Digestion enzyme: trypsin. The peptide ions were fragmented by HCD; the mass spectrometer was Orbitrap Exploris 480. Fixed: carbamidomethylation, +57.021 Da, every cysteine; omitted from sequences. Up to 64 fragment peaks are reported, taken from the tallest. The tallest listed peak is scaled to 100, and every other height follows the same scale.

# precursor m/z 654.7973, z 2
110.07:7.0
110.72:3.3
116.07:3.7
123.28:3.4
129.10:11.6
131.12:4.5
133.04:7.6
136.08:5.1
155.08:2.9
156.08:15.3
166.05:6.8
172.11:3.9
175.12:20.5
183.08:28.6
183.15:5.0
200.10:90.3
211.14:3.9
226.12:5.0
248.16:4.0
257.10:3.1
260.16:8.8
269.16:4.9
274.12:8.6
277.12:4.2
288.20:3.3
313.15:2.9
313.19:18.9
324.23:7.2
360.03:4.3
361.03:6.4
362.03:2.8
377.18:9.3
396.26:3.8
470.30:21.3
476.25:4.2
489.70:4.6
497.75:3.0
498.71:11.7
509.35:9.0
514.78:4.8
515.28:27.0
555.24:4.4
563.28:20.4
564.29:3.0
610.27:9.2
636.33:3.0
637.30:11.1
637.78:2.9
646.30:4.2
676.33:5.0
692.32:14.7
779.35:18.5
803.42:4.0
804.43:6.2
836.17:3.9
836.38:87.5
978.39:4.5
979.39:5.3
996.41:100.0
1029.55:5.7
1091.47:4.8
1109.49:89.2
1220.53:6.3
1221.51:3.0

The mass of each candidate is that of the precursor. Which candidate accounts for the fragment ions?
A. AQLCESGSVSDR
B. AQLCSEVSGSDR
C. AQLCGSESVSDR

Answer: C, AQLCGSESVSDR. Matched b and y fragment ions: 11 for A, 9 for B and 13 for C.

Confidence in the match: 0.99
Identified fragments:
mz,ion
175.12,y1
377.18,y3
476.25,y4
563.28,y5
692.32,y6
779.35,y7
836.38,y8
996.41,y9
498.71,y9(2+)
1109.49,y10
555.24,y10(2+)
200.10,b2
313.19,b3
978.39,y9-H2O
979.39,y9-NH3
489.70,y9-H2O(2+)
1091.47,y10-H2O
1220.53,y11-NH3
610.27,y11-H2O(2+)
183.08,b2-NH3
172.11,a2
274.12,internal-LC
133.04,immonium C(cam)